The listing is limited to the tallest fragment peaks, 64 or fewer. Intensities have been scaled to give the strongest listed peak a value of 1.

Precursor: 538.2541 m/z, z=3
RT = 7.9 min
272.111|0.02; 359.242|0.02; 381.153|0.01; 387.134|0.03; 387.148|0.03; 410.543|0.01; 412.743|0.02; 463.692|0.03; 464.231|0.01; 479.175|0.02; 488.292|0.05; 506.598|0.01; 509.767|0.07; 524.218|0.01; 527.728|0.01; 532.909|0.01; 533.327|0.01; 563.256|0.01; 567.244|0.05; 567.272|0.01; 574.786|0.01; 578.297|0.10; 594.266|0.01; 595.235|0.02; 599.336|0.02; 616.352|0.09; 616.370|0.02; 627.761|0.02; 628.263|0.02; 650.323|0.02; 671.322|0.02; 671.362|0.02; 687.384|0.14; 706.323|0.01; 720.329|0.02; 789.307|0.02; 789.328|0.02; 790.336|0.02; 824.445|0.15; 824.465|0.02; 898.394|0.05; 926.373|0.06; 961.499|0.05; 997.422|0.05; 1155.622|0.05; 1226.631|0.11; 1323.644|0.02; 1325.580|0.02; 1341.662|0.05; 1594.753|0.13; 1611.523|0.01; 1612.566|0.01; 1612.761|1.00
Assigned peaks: y3 at 359.242 | y4 at 488.292 | y5 at 616.352 | y6 at 687.384 | y7 at 824.445 | y8 at 961.499 | y9++ at 509.767 | y10++ at 578.297 | y11 at 1226.631 | y12 at 1341.662 | y12++ at 671.322 | b2 at 272.111 | b3 at 387.134 | b5 at 595.235 | b7 at 789.307 | b8 at 926.373 | b8++ at 463.692 | b9 at 997.422 | b11++ at 627.761 | b12 at 1325.580 | y12-H2O at 1323.644 | a5 at 567.244 | precursor at 1612.761 | int DAHG at 381.153 | b11++ 13C at 628.263
Ranked matches:
  C[Pyro-carbamidomethyl]KDAHGHHAQEALR [0.75]
Observed mass: 1611.740 Da

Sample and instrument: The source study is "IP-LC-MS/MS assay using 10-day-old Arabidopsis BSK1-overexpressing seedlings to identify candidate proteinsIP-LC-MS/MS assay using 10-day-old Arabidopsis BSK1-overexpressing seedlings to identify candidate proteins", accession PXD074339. The sample originates from Arabidopsis thaliana. Conditions of this sample: material: seedlings; time: 10 days; extract: anti-GFP immunoprecipitation. Proteins were proteolysed with trypsin. Instrument = timsTOF Pro; fragmentation = CID.